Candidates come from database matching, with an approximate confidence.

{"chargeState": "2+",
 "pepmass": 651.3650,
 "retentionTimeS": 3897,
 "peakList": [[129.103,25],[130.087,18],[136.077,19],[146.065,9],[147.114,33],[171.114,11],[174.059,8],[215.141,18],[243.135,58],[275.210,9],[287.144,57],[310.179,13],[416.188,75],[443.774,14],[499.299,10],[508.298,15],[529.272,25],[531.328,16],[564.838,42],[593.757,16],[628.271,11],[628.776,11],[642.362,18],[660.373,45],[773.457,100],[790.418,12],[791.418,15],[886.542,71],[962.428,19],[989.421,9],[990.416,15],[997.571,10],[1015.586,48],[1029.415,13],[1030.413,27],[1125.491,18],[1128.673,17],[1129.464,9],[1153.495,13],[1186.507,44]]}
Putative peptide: (ac)-MLEILEQQKK
Confidence in the match: confident
Modified residues: acetylation on the N-terminus; Molecular formula: C57H100N14O18S; Precursor mass error: +7.2 ppm; Share of listed intensity explained: 72%; Bonds covered: 8 of 9; Organism: Homo sapiens
Explained peaks:
y1-18: 129.103
y1-17: 130.087
a1: 146.065
y1: 147.114
b1: 174.059
int. LE-28: 215.141
int. LE: 243.135
y2: 275.210
b2: 287.144
b3: 416.188
y7^2: 443.774
y8^2: 508.298
b4: 529.272
y4: 531.328
y9^2: 564.838
b5: 642.362
y5: 660.373
y6: 773.457
y7: 886.542
y8-18: 997.571
y8: 1015.586
y9: 1128.673

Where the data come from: Organism of origin: Homo sapiens. Digestion of the proteins employed trypsin. Fragmentation was done with HCD.